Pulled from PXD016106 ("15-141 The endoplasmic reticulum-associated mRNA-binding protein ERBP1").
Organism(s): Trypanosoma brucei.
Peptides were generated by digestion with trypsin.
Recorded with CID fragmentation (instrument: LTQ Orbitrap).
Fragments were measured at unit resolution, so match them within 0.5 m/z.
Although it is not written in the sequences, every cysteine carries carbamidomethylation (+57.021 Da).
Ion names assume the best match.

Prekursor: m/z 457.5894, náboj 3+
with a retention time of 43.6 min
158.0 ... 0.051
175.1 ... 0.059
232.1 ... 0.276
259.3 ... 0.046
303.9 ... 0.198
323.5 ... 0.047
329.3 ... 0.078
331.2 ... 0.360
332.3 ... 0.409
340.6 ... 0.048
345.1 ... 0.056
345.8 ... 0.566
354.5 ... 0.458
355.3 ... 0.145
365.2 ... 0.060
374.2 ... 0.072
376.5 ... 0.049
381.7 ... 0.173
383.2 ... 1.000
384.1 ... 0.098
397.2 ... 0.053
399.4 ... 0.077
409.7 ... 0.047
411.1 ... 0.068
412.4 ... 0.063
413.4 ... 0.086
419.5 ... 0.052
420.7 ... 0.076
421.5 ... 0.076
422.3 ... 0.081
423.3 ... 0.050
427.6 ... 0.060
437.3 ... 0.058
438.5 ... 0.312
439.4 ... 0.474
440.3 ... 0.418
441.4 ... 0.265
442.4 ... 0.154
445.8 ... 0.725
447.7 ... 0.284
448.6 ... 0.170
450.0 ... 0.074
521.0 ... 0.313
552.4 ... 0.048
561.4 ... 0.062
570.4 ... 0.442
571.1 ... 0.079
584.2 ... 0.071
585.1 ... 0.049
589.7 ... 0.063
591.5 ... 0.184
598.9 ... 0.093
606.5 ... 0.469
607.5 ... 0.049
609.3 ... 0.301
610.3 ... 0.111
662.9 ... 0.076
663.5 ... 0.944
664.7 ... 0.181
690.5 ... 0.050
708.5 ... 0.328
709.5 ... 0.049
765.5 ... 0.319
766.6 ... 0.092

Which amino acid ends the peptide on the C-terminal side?
Arginine [R].

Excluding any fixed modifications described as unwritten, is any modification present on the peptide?
No modifications to list.

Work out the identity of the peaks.
303.9 -> y5++; 331.2 -> y3; 332.3 -> y6++; 345.8 -> b7-H2O++; 381.7 -> y7++; 383.2 -> b8++; 421.5 -> b4; 447.7 -> b9-H2O++; 521.0 -> b10++; 570.4 -> b11++; 591.5 -> b6-H2O; 598.9 -> b12++; 606.5 -> y5; 607.5 -> y5 13C; 663.5 -> y6; 664.7 -> y6 13C; 708.5 -> b7; 709.5 -> b7 13C; 765.5 -> b8; 766.6 -> b8 13C

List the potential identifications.
#1 HGLLSTVGFQVGR, probability 0.99

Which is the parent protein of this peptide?
Glycerol kinase, glycosomal (GK, Q9NJP9), residues 293 to 305.

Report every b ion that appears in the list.
b4, b7, b8, b10, b11 and b12.

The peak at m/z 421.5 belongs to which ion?
Ion: b4. m/z: 421.5. Corresponds to the first 4 residues (HGLL), charge 1+.

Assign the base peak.
m/z 383.2 represents b8++, namely the first 8 residues (HGLLSTVG), charge 2+.